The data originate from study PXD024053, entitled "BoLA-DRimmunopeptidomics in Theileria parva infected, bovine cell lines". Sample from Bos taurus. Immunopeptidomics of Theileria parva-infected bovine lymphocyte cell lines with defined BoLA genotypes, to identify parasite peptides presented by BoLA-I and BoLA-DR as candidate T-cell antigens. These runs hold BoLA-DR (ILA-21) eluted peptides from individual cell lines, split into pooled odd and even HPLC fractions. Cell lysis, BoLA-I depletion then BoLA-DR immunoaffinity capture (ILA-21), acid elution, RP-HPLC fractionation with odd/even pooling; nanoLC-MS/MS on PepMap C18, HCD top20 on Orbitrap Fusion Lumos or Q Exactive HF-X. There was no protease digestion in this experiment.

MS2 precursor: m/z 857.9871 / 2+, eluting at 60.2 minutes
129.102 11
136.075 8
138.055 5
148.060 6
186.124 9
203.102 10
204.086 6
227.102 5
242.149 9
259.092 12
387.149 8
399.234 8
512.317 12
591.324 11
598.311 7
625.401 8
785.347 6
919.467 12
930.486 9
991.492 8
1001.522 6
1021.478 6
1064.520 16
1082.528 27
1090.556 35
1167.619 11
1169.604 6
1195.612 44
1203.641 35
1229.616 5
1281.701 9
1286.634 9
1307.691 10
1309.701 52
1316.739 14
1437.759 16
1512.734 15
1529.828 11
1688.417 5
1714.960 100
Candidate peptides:
1. GKNVLIVEDIIDTGKT 0.90
Formula: C75H131N19O26 | Theoretical neutral mass: 1713.9513 Da | Error: +4.9 ppm | Backbone bonds with an ion: 5 of 15 | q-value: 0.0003 | Precursor neutral mass: 1713.960 Da
Fragment assignments:
mz,ion
186.124,b2
399.234,b4
512.317,b5
625.401,b6
991.492,y9
1090.556,y10
1203.641,y11
1316.739,y12
1529.828,y14
1714.960,p